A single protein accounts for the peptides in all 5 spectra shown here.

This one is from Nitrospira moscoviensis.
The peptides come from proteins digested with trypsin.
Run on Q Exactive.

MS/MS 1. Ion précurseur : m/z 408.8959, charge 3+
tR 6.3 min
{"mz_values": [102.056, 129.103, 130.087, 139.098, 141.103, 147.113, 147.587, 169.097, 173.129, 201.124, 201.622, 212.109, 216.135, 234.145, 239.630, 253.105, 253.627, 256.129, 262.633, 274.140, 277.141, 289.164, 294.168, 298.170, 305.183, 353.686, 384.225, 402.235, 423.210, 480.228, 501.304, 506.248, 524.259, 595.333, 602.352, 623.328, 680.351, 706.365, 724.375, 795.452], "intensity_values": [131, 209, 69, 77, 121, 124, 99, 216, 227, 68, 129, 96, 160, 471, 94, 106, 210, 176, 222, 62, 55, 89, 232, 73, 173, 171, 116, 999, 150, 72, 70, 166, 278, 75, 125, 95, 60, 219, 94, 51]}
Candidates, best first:
1) RHETVTVPASK | 99%
Explained peaks:
402.235 y4
234.145 y2
524.259 b4
294.168 b2
173.129 internal-TV-CO
262.633 b4++
706.365 b6-H2O
169.097 internal-PA
253.627 b4-H2O++
129.103 y1-H2O
256.129 internal-PAS
305.183 y3
353.686 b6-H2O++
506.248 b4-H2O
216.135 y2-H2O
423.210 b3
102.056 imm(E)
201.622 y4++
602.352 y6
147.113 y1
141.103 internal-PA-CO
384.225 y4-H2O
147.587 b2++
212.109 b3++
623.328 b5
724.375 b6
595.333 a5
501.304 y5
130.087 y1-NH3
201.124 internal-TV
277.141 b2-NH3

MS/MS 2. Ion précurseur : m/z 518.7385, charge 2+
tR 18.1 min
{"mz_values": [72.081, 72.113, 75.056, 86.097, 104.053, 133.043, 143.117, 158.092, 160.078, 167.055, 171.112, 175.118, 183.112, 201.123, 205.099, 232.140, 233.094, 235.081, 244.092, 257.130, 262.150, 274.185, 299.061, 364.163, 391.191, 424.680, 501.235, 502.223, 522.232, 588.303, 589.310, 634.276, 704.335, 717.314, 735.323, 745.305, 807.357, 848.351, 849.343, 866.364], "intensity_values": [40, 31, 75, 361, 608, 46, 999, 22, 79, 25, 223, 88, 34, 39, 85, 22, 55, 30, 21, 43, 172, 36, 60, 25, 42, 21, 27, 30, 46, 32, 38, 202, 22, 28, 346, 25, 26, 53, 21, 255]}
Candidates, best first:
1) GIMTDQESR | 99%
Explained peaks:
143.117 a2
104.053 imm(M)
86.097 imm(L/I)
735.323 y6
866.364 y7
171.112 b2
634.276 y5
262.150 y2
175.118 y1
205.099 internal-MT-CO
233.094 internal-MT
848.351 y7-H2O
391.191 y3
502.223 y4-NH3
717.314 y6-H2O
501.235 y4-H2O
158.092 y1-NH3
424.680 y7-H2O++
244.092 internal-DQ
849.343 y7-NH3

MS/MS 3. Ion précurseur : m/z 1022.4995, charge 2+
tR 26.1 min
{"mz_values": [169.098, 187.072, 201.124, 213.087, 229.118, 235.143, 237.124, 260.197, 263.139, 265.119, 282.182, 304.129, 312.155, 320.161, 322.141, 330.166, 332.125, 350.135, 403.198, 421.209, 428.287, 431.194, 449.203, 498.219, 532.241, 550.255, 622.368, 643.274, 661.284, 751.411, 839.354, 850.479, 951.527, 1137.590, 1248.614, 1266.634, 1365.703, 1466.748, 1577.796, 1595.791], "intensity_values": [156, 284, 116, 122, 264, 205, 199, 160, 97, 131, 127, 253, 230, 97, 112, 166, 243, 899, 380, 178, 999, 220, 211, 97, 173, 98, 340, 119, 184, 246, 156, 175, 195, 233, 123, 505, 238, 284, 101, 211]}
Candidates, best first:
1) EGYVETVEDATVEGHPALK | 99%
Explained peaks:
428.287 y4
350.135 b3
1266.634 y12
622.368 y6
187.072 b2
1466.748 y14
229.118 internal-VE
751.411 y7
332.125 b3-H2O
1365.703 y13
1137.590 y11
312.155 internal-VET-H2O
431.194 b4-H2O
449.203 b4
1595.791 y15
235.143 internal-YV-CO
951.527 y9
661.284 b6-H2O
421.209 a4
850.479 y8
330.166 internal-VET
260.197 y2
169.098 internal-PA
282.182 internal-PAL
1248.614 y12-H2O
201.124 internal-TV
322.141 a3
1577.796 y15-H2O
320.161 internal-GYV
263.139 internal-YV

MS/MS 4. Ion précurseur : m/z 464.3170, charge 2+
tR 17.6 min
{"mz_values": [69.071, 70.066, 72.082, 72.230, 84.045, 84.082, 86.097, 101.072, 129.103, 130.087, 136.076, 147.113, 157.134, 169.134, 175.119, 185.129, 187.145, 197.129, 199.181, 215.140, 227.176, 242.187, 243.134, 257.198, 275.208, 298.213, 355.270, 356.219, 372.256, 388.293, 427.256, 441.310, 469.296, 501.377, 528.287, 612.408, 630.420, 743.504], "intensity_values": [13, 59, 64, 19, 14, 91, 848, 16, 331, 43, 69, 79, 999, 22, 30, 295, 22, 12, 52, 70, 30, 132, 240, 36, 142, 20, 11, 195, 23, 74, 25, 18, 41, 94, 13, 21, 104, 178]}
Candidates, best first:
1) AILEILKK | 99%
Explained peaks:
157.134 a2
86.097 imm(L/I)
129.103 y1-H2O
185.129 b2
243.134 internal-LE
356.219 internal-ILE
743.504 y6
275.208 y2
242.187 internal-LK
630.420 y5
501.377 y4
84.082 imm(K-NH3)
147.113 y1
388.293 y3
215.140 internal-LE-CO
199.181 internal-IL-CO
130.087 y1-NH3
257.198 y2-H2O
227.176 internal-IL
427.256 b4
372.256 y6++
612.408 y5-H2O
298.213 b3
84.045 imm(E-H2O)
355.270 internal-ILK

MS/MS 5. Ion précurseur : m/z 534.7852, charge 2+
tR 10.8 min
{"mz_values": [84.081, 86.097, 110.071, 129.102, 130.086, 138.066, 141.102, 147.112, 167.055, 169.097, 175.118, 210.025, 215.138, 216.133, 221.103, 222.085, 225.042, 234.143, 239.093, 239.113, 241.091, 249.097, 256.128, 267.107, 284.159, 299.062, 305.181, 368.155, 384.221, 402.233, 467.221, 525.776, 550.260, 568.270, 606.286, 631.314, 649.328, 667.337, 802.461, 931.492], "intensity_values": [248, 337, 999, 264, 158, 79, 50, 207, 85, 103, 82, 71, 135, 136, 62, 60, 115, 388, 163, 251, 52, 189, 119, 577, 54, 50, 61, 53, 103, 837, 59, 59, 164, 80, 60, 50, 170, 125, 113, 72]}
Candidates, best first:
1) HETVTVPASK | 99%
Explained peaks:
110.071 imm(H)
402.233 y4
267.107 b2
234.143 y2
129.102 y1-H2O
239.113 a2
84.081 imm(K-NH3)
147.112 y1
249.097 b2-H2O
649.328 b6-H2O
550.260 b5-H2O
130.086 y1-NH3
216.133 y2-H2O
667.337 b6
256.128 internal-PAS
802.461 y8
169.097 internal-PA
384.221 y4-H2O
568.270 b5
305.181 y3
525.776 prec-H2O++
467.221 b4
368.155 b3
141.102 internal-PA-CO

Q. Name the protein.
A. Small ribosomal subunit protein uS8 (rpsH, A0A0K2G9M0).

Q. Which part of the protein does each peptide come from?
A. RHETVTVPASK (20-30), HETVTVPASK (21-30), AILEILKK (34-41), EGYVETVEDATVEGHPALK (42-60), GIMTDQESR (110-118).

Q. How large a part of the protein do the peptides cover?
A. Residue count: 47 covered of 131 total (36%).